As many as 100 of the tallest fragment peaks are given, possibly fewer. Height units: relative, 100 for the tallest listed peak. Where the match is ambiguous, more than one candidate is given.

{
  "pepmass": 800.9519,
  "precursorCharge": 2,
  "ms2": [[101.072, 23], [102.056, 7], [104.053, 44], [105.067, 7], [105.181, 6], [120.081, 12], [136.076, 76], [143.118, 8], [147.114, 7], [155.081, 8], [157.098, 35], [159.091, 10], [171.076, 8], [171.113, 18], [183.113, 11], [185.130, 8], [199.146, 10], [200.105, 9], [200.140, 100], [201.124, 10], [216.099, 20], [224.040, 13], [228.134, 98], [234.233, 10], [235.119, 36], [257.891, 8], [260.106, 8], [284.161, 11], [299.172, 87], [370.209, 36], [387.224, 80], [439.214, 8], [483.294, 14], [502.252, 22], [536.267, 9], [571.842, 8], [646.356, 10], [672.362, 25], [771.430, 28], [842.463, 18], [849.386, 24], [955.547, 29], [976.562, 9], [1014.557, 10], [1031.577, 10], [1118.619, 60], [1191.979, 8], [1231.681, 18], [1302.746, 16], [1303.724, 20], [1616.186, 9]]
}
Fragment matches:
136.08	Imm-Y
143.12	internal-AV-CO
147.11	y1
157.10	internal-VG
171.11	internal-AV
185.13	internal-LA
200.14	a2
228.13	b2
299.17	b3
370.21	b4
387.22	y3
483.29	b5
502.25	y4
646.36	b6
672.36	y6
771.43	y7
842.46	y8
955.55	y9
1118.62	y10
1302.75	y12
Top hit: NLAALYLAVGLDPE[Methyl]K (confidence 0.85)
Chemical formula: C74H121N17O22
Calculated mass: 1599.8872 Da
Mass error: +1.3 ppm
Share of listed intensity explained: 66%
Bond coverage: 11 of 14
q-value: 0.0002
From protein: Tryptophan--tRNA ligase (trpS, P21656)
Organism: Bacillus subtilis
Order not shown by the fragments: N1-L2, G10-L11, P13-E14

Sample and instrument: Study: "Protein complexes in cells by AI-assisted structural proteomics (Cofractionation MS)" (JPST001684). Species: Bacillus subtilis subsp. subtilis str. 168. Sample details: strain: 168. Protease used: trypsin. Spectra from Q Exactive.